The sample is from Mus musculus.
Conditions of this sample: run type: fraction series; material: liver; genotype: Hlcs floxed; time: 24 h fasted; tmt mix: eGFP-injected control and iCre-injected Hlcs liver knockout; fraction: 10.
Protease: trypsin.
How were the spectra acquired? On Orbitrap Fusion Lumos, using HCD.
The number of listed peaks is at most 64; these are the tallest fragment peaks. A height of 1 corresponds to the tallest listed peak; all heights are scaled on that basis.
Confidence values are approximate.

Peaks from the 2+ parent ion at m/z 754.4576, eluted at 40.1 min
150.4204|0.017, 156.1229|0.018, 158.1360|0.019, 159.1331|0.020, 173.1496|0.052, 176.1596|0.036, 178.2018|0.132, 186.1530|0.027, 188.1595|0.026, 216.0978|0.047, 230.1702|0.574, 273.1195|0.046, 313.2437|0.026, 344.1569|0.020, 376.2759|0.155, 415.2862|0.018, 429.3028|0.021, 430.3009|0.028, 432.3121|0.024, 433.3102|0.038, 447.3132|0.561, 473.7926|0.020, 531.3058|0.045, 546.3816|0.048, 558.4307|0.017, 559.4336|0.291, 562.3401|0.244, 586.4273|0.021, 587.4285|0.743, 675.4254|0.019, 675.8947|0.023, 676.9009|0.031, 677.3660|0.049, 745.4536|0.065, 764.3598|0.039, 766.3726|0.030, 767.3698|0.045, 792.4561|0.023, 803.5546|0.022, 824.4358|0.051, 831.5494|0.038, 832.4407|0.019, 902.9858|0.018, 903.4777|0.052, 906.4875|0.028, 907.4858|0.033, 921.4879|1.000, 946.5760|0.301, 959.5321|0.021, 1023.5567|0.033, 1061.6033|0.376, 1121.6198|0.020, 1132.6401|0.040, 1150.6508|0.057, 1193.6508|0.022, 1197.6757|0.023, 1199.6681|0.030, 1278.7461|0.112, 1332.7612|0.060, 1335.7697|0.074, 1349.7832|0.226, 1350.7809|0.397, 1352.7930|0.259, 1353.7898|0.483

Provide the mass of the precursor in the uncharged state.
Taking the proton mass 1.00728 off the m/z and then multiplying by 2 gives 1506.901 Da.

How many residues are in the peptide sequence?
Number of residues: 7.

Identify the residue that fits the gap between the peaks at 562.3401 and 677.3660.
Difference 115.0259, in line with aspartate (D) (residue mass 115.0269).

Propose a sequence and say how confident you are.
[TMT6plex]-K[TMT6plex]PFDDAK[TMT6plex]
Certainty: very strong, 99%

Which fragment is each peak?
376.28 is y1+ | 447.31 is y2+ | 562.34 is y3+ | 677.37 is y4+ | 824.44 is y5+ | 921.49 is y6+ | 587.43 is b1+ | 831.55 is b3+ | 946.58 is b4+ | 473.79 is b4++ | 1061.60 is b5+ | 531.31 is b5++ | 1132.64 is b6+ | 429.30 is y2-H2O+ | 903.48 is y6-H2O+ | 559.43 is a1+ | 803.55 is a3+ | 745.45 is precursor-H2O++ | 230.17 is intact tag

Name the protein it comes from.
Glutathione S-transferase A3 (Gsta3, P30115), residues 205 to 211.

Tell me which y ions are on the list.
y1, y2, y3, y4, y5 and y6.

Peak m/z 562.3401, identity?
The peak at m/z 562.3401 belongs to y3+, i.e. the last 3 residues (DAK), charge 1+.